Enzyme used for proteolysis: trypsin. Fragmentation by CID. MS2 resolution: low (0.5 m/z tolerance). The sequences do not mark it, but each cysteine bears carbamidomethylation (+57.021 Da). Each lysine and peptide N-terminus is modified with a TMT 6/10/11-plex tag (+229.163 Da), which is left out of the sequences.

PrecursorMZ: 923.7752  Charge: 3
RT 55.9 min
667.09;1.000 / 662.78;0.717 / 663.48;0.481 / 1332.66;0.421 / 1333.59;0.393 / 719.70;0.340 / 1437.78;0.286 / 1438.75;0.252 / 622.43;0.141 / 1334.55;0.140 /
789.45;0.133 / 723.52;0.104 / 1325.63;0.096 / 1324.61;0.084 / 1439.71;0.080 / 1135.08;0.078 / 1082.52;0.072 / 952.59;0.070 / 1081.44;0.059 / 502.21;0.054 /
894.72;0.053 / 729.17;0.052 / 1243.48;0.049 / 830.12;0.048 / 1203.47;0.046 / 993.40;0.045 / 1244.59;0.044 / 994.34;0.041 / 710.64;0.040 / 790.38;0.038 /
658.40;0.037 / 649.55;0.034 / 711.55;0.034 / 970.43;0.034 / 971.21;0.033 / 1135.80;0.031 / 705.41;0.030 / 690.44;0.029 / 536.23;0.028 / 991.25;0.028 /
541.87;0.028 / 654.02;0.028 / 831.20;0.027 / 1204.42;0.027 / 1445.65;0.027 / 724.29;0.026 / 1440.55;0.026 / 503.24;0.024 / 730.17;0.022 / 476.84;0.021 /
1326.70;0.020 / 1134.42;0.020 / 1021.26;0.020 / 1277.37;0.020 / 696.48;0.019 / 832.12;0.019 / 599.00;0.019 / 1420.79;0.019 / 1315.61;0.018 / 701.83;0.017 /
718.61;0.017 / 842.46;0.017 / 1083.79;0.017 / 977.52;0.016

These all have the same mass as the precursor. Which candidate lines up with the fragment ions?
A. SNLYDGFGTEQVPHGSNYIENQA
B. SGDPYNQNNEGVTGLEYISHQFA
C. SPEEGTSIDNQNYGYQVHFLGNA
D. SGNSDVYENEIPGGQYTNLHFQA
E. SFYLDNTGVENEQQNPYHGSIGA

Answer: D
Matched b and y ions per candidate: 2 for A, 5 for B, 5 for C, 16 for D and 0 for E.

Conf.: 0.99
Interpreted peaks:
y4: 502.21
y4 iso1: 503.24
b10^2+: 662.78
y12^2+: 667.09
b5: 690.44
b11^2+: 719.70
y13^2+: 723.52
b6: 789.45
b6 iso1: 790.38
b7: 952.59
b16^2+: 970.43
y17^2+: 991.25
y8: 993.40
b8: 1081.44
b10: 1324.61
y12: 1332.66
y12 iso1: 1333.59
b11: 1437.78
b11 iso1: 1438.75
y13: 1445.65